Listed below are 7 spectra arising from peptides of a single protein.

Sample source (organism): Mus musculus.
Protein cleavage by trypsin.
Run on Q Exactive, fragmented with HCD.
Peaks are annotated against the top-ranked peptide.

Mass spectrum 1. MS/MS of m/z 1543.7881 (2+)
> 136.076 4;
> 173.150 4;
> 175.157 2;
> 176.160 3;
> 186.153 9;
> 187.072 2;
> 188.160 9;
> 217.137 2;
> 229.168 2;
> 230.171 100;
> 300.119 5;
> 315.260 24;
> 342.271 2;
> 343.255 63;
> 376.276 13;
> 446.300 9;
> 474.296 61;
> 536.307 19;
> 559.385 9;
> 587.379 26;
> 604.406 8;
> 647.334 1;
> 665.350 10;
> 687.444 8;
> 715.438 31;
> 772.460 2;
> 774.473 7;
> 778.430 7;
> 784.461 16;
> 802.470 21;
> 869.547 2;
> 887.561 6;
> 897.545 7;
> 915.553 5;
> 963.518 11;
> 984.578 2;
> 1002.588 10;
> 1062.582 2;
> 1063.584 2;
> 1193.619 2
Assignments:
- 136.076: imm. Y
- 187.072: int. DA
- 230.171: whole tag
- 300.119: int. PSD
- 315.260: a1
- 343.255: b1
- 376.276: y1
- 446.300: a2
- 474.296: b2
- 536.307: y2
- 559.385: a3
- 587.379: b3
- 647.334: y3-H2O
- 665.350: y3
- 687.444: a4
- 715.438: b4
- 774.473: a5
- 778.430: y4
- 784.461: b5-H2O
- 802.470: b5
- 887.561: a6
- 897.545: b6-H2O
- 915.553: b6
- 963.518: y6
- 984.578: b7-H2O
- 1002.588: b7
- 1062.582: y7
- 1063.584: y7 iso1
- 1193.619: y8
Top hit: [+229.1629]-LMLQSISPSDAGEYTAMVGQLEC[+57.0215]K[+229.1629]
Estimated confidence: 0.99

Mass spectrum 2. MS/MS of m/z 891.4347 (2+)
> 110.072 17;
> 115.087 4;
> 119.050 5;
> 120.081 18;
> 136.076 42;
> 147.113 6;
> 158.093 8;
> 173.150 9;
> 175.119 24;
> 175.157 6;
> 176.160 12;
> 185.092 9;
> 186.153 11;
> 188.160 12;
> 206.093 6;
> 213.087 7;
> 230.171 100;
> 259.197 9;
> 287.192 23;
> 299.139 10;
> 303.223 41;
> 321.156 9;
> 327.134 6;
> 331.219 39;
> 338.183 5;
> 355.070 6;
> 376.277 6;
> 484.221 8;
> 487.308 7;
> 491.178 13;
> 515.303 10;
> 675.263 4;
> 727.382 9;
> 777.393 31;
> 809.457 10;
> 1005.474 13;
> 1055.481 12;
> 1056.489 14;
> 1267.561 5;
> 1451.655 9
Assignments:
- 136.076: imm. Y
- 158.093: y1-NH3
- 175.119: y1
- 185.092: int. PS
- 213.087: int. PD
- 230.171: whole tag
- 299.139: int. YY-CO
- 303.223: a1
- 321.156: y2-NH3
- 327.134: int. YY
- 331.219: b1
- 338.183: y2
- 484.221: y3-NH3
- 487.308: a3
- 491.178: int. PDYD
- 515.303: b3
- 675.263: int. PSPDYD
- 727.382: b5
- 777.393: y5
- 1005.474: b7
- 1055.481: y7
- 1056.489: y7 iso1
- 1267.561: y9
- 1451.655: y11
Top hit: [+229.1629]-TPSPDYDLYYYR
Estimated confidence: 0.99

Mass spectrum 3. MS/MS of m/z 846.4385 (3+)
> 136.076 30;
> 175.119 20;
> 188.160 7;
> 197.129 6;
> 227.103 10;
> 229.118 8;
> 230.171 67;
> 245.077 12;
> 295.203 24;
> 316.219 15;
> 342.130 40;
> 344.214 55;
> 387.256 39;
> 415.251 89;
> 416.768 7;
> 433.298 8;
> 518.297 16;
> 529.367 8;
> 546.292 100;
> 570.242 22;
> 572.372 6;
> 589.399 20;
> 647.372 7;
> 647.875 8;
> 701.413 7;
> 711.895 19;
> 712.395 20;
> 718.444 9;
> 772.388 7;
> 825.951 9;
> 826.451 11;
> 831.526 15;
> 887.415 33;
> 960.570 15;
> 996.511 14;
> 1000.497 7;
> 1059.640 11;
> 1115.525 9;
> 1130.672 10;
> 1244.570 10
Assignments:
- 136.076: imm. Y
- 175.119: y1
- 227.103: int. PE
- 229.118: int. DI
- 230.171: whole tag
- 245.077: int. ED
- 295.203: y3^2
- 316.219: a1
- 342.130: int. PED
- 344.214: b1
- 387.256: a2
- 415.251: b2
- 518.297: a3
- 546.292: b3
- 570.242: int. PEDID
- 572.372: y3-NH3
- 589.399: y3
- 647.372: y9^2
- 647.875: y9^2 iso1
- 701.413: y4-NH3
- 711.895: y10^2
- 712.395: y10^2 iso1
- 718.444: y4
- 772.388: b5
- 825.951: y12^2
- 826.451: y12^2 iso1
- 831.526: y5
- 887.415: b6
- 960.570: y6
- 996.511: y15^2
- 1000.497: b7
- 1059.640: y7
- 1115.525: b8
- 1130.672: y8
- 1244.570: b9
Top hit: [+229.1629]-NAMPEDIDEYAVEIEGK[+229.1629]R
Estimated confidence: 0.99

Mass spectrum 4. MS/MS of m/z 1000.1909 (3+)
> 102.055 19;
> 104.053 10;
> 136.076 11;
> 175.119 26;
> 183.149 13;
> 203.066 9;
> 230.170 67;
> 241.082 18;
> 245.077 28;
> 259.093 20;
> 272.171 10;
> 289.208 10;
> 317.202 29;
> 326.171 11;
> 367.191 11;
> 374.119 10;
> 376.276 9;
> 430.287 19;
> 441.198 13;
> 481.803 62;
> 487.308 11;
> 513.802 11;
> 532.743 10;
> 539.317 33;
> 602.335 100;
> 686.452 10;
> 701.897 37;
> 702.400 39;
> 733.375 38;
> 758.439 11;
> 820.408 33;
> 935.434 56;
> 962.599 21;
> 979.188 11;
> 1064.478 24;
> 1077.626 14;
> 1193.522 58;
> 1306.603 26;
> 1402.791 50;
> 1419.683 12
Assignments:
- 102.055: imm. E
- 104.053: imm. M
- 136.076: imm. Y
- 175.119: y1
- 203.066: int. SD
- 230.170: whole tag
- 241.082: int. EE-H2O
- 245.077: int. DE
- 259.093: int. EE
- 289.208: a1
- 317.202: b1
- 326.171: int. PID
- 374.119: int. DEE
- 430.287: b2
- 441.198: int. PIDD
- 481.803: y6-CH4SO^2
- 487.308: b3
- 513.802: y6^2
- 602.335: b4
- 686.452: y4-CH4SO
- 733.375: b5
- 820.408: b6
- 935.434: b7
- 962.599: y6-CH4SO
- 1064.478: b8
- 1077.626: y7-CH4SO
- 1193.522: b9
- 1306.603: b10
- 1402.791: y10-CH4SO
- 1419.683: b11
Top hit: [+229.1629]-SLGDMSDEELLLPIDDYLAM[+15.9949]K[+229.1629]R
Estimated confidence: 0.99

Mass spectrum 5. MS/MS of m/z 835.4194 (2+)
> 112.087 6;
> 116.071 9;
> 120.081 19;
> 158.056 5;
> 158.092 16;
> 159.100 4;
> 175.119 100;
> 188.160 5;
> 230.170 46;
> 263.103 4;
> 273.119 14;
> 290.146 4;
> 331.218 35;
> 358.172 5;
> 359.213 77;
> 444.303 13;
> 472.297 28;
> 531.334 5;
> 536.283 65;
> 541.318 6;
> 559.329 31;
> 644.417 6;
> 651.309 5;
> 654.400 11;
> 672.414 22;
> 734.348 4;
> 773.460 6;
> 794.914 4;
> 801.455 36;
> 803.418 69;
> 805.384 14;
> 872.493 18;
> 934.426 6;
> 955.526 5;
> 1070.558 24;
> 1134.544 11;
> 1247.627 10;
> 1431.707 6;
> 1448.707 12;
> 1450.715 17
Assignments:
- 112.087: imm. R-NH3
- 120.081: imm. F
- 158.092: y1-NH3
- 175.119: y1
- 230.170: whole tag
- 263.103: int. DF
- 273.119: y2-NH3
- 290.146: y2
- 331.218: a1
- 359.213: b1
- 444.303: a2
- 472.297: b2
- 531.334: a3
- 536.283: y4
- 541.318: b3-H2O
- 559.329: b3
- 644.417: a4
- 651.309: y5
- 654.400: b4-H2O
- 672.414: b4
- 734.348: y6-CH4SO
- 773.460: a5
- 801.455: b5
- 803.418: precursor-CH4SO^2
- 805.384: y7-CH4SO
- 872.493: b6
- 934.426: y8-CH4SO
- 955.526: b7-CH4SO
- 1070.558: b8-CH4SO
- 1134.544: y10-CH4SO
- 1247.627: y11-CH4SO
Top hit: [+229.1629]-EISLEAM[+15.9949]DFVDR
Estimated confidence: 0.99

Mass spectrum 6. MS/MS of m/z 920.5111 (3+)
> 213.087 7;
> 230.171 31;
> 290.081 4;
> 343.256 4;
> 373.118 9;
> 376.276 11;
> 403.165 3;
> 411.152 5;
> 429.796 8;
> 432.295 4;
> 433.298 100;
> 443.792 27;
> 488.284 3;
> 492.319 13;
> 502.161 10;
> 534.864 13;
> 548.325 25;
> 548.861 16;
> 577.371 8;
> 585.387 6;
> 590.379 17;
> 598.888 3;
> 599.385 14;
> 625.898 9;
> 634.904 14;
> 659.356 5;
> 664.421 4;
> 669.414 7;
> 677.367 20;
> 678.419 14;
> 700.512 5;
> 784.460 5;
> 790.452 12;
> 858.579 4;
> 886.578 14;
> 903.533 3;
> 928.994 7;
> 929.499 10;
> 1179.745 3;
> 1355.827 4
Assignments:
- 213.087: int. PD
- 230.171: whole tag
- 290.081: int. C[+57.0215]E
- 343.256: b1
- 373.118: int. PDC[+57.0215]
- 376.276: y1
- 403.165: int. C[+57.0215]EI
- 433.298: y2
- 443.792: b4^2
- 492.319: b5^2
- 502.161: int. PDC[+57.0215]E
- 548.325: y3
- 548.861: b6^2
- 590.379: b7-H2O^2
- 599.385: b7^2
- 625.898: b8-H2O^2
- 634.904: b8^2
- 659.356: y4-H2O
- 669.414: b9-H2O^2
- 677.367: y4
- 678.419: b9^2
- 700.512: b2
- 784.460: b11^2
- 790.452: y5
- 858.579: a4
- 886.578: b4
- 903.533: y6
- 928.994: b13^2
- 929.499: b13^2 iso1
- 1179.745: b7-H2O
- 1355.827: b9
Top hit: [+229.1629]-LK[+229.1629]GEPLTASPDC[+57.0215]EIIEDGK[+229.1629]
Estimated confidence: 0.99

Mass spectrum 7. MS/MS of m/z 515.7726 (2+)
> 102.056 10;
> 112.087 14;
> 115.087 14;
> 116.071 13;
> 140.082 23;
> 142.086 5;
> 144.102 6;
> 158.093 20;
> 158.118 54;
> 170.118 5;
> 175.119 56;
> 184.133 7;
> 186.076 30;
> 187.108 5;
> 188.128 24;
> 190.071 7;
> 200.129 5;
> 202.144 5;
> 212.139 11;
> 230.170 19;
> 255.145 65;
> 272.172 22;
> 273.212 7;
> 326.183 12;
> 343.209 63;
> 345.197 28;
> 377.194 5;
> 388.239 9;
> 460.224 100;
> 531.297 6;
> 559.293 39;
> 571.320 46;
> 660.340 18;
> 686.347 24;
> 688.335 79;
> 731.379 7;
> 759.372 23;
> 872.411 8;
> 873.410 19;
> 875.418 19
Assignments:
- 102.056: imm. E
- 112.087: imm. R-NH3
- 158.093: y1-NH3
- 175.119: y1
- 230.170: whole tag
- 255.145: y2-NH3
- 272.172: y2
- 326.183: y3-NH3
- 343.209: y3
- 345.197: b1
- 460.224: b2
- 531.297: a3
- 559.293: b3
- 571.320: y5
- 660.340: a4
- 686.347: y6
- 688.335: b4
- 731.379: a5
- 759.372: b5
Top hit: [+229.1629]-DDVEAPR
Estimated confidence: 0.99

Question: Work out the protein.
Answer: Titin (Ttn, A2ASS6).